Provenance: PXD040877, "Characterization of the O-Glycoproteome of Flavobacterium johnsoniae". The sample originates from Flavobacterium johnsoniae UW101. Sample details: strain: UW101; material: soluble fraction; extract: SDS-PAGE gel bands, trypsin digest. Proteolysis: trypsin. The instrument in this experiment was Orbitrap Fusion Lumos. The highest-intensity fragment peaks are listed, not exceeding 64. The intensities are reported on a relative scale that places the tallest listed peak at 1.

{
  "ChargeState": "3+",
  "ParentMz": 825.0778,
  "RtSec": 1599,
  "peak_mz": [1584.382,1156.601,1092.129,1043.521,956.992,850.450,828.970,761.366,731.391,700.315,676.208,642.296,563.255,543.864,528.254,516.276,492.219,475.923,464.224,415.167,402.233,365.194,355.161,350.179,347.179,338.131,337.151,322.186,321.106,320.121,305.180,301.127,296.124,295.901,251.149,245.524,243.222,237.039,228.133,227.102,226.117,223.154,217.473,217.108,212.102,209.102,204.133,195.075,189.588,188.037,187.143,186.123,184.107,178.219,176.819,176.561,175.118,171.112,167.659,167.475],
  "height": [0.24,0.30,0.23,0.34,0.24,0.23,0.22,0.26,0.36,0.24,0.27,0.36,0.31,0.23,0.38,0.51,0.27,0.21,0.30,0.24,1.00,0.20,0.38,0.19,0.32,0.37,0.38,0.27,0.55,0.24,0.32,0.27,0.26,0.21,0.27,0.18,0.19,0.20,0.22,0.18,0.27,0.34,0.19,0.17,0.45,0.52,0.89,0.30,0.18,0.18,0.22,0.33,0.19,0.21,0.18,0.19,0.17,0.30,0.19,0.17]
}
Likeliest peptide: NPE[Methyl]HAHLFNDKINYHINPTGK (strong)
Molecular formula: C111H165N33O32 | Intensity explained: 45% | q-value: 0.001 | From protein: S-adenosylmethionine synthase (metK, A5FJU1) | Species: Flavobacterium johnsoniae | Precursor neutral mass: 2472.212 Da
Peak annotations:
- y2, 204.133
- y3, 305.180
- y4, 402.233
- y5, 516.276
- y9, 1043.521
- y10, 1156.601
- b2, 212.102
- b3, 355.161
- b4, 492.219
- b5, 563.255
- b6, 700.315
- y2-H2O, 186.123
- b2-NH3, 195.075
- b3-H2O, 337.151
- b3-NH3, 338.131
- a2, 184.107
- a4, 464.224
- int AHL, 322.186
- int HIN, 365.194
- int NYH, 415.167
- int INYH, 528.254